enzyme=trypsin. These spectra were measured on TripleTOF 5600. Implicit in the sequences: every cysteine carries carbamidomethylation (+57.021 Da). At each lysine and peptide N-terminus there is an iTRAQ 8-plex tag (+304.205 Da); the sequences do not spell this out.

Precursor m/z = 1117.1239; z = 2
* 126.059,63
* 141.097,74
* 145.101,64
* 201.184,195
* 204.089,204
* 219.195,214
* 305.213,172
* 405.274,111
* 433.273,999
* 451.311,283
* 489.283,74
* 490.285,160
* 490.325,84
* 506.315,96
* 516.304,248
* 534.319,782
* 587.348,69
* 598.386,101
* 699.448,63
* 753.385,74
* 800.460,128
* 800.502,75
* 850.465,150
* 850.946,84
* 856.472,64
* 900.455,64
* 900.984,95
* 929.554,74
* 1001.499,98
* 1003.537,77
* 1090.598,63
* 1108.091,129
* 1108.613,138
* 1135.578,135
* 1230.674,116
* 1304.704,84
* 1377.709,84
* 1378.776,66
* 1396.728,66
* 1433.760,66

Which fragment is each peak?
y1 451.311, y2 598.386, y3 699.448, y8 1230.674, y12 2+ 850.465, y13 2+ 900.984, b1 433.273, b2 534.319, b5 856.472, b6 1003.537, b7 1090.598, b9 1304.704, b10 1433.760, b2-H2O 516.304, a1 405.274, a2 506.315, precursor-NH3 2+ 1108.613, cleaved tag 305.213

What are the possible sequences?
QTPPQFSTIETTFK
ID confidence: 0.99